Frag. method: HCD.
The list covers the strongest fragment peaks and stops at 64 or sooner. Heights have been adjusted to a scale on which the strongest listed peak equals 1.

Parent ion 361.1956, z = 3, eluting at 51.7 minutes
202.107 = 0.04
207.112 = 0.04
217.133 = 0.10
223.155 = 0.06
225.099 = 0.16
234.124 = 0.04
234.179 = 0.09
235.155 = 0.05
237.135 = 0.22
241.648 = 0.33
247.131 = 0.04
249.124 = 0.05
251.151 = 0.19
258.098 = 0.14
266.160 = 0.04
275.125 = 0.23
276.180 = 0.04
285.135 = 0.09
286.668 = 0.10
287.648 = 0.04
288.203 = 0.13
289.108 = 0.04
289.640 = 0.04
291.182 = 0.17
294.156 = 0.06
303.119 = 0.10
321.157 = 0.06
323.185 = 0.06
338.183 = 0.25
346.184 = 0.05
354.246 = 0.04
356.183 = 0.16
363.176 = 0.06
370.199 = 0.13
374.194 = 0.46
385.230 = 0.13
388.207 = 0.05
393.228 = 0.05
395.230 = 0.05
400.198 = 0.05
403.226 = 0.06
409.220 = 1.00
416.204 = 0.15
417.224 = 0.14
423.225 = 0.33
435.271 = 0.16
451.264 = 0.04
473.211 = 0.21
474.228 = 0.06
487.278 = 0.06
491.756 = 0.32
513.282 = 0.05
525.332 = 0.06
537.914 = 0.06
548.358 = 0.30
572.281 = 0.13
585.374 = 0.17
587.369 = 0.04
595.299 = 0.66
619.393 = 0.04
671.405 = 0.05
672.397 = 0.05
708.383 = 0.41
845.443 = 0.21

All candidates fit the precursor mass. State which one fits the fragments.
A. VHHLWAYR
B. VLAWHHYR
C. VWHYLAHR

A (VHHLWAYR).

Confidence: confident
Peak identities: y3 at 409.220 | y4 at 595.299 | b3 at 374.194 | y5 at 708.383 | y6++ at 423.225 | y7++ at 491.756 | y2 at 338.183 | HH internal at 275.125 | b2 at 237.135 | y6 at 845.443 | HL internal at 251.151 | b3-H2O at 356.183 | HL-CO internal at 223.155 | y2-NH3 at 321.157 | b4 at 487.278 | HHL internal at 388.207 | y5-NH3++ at 346.184 | y4-NH3++ at 289.640 | HH-CO internal at 247.131